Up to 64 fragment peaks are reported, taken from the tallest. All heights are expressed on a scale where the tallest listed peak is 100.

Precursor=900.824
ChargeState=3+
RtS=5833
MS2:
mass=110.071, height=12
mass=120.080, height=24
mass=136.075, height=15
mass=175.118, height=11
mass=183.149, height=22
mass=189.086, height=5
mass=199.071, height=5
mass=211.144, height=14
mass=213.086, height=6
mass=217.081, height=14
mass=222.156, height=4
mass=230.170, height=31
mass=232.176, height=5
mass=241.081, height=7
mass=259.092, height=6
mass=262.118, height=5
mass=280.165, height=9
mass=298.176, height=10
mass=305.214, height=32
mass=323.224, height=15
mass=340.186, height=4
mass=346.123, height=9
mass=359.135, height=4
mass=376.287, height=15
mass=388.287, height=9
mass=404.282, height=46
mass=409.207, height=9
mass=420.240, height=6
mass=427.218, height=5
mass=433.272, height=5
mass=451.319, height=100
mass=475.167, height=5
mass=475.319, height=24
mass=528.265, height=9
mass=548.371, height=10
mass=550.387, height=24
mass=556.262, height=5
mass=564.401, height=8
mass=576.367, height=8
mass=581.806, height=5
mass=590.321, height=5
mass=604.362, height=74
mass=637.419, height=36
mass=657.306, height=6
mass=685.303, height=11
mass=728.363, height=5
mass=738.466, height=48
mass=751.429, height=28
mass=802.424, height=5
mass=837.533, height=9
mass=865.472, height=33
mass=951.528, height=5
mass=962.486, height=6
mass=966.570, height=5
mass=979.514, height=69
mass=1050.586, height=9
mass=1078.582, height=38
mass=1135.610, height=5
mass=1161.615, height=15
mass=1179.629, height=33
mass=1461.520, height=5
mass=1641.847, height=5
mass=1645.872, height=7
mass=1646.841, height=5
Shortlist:
- [+304.2071]-VAEFNNVTPLSEEEVTSVK[+304.2071]: 99%
Mods: a TMTpro tag on the N-terminus and a TMTpro tag on K19
Monoisotopic mass: 2699.4515 Da
Cleavages seen: 14 of 18
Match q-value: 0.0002
Residues the ladder does not order: P9-E13
Labelled peaks: 451.32 [y1+], 604.36 [b3+], 979.51 [b6+], 738.47 [y4+], 404.28 [b1+], 1078.58 [b7+], 637.42 [y3+], 1179.63 [b8+], 865.47 [b5+], 305.21 [whole tag], 751.43 [b4+], 120.08 [F immonium], 550.39 [y2+], 475.32 [b2+], 183.15 [internal PL-CO], 376.29 [a1+], 1161.62 [b8-H2O+], 211.14 [internal PL], 217.08 [internal SE], 685.30 [internal PLSEEE], 298.18 [internal VTP], 280.17 [internal VTP-H2O], 837.53 [y5+], 346.12 [internal SEE], 1050.59 [a7+], 576.37 [a3+], 241.08 [internal EE-H2O], 962.49 [b6-NH3+], 259.09 [internal EE], 556.26 [internal PLSEE], 427.22 [internal PLSE], 189.09 [internal TS], 199.07 [internal SE-H2O], 262.12 [internal FN], 475.17 [internal SEEE], 966.57 [y6+]

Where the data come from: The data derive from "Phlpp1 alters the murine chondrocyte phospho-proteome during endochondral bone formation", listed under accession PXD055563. The sample comes from Mus musculus. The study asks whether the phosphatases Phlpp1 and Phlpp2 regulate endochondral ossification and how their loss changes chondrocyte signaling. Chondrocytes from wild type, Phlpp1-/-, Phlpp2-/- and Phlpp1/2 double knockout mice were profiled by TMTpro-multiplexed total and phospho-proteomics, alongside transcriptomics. Conditions of this sample: material: chondrocytes; extract: total protein (unenriched); fraction: 10. Peptides were produced with trypsin as the protease. Source instrument: Orbitrap Fusion Lumos.